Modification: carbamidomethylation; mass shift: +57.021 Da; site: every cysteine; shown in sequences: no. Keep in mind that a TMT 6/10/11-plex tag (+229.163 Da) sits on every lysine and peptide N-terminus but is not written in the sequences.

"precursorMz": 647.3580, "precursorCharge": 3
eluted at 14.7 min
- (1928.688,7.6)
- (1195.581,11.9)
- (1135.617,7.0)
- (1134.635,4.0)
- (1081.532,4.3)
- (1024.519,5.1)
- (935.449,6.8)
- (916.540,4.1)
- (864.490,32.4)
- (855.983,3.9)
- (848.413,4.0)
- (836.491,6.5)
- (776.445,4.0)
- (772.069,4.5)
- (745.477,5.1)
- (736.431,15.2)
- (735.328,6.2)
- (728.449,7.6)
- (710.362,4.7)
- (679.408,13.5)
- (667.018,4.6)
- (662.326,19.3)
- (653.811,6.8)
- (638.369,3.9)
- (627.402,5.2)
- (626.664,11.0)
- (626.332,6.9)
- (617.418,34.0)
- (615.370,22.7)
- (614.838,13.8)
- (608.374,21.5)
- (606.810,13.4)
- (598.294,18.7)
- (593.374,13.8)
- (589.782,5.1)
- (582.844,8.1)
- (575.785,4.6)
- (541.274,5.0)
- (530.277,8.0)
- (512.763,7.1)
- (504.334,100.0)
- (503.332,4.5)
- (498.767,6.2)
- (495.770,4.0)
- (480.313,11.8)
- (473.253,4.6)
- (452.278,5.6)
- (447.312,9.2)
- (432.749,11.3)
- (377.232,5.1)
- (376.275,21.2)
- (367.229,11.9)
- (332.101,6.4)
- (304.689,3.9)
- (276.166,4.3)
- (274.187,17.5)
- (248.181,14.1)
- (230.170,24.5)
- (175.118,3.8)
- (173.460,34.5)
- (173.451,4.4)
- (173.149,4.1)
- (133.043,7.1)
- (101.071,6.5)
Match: HIQAGQCGNQIGAK [50%]; else HLQAGQCGNQIGAK [50%]
Measured neutral mass: 1939.052 Da
Peak assignments (first sequence):
* 101.071 = immonium Q
* 133.043 = immonium C(cam)
* 230.170 = whole tag
* 304.689 = b3^2+
* 332.101 = int. CGN
* 367.229 = b1
* 376.275 = y1
* 432.749 = b6^2+
* 447.312 = y2
* 480.313 = b2
* 504.334 = y3
* 512.763 = b7^2+
* 530.277 = y8-NH3^2+
* 541.274 = b8^2+
* 589.782 = b9-NH3^2+
* 598.294 = b9^2+
* 608.374 = b3
* 617.418 = y4
* 653.811 = b10-NH3^2+
* 662.326 = b10^2+
* 679.408 = b4
* 728.449 = y5-NH3
* 736.431 = b5
* 745.477 = y5
* 836.491 = a6
* 864.490 = b6
* 916.540 = y7
* 1024.519 = b7
* 1081.532 = b8
* 1195.581 = b9

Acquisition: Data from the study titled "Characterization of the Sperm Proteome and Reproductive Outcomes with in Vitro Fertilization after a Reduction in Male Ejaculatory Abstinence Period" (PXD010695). Taxon: Homo sapiens. Sample details: material: sperm from semen; clinical group: normal. The peptides result from digestion with trypsin. The peptide ions were fragmented by HCD; the mass spectrometer was Orbitrap Fusion.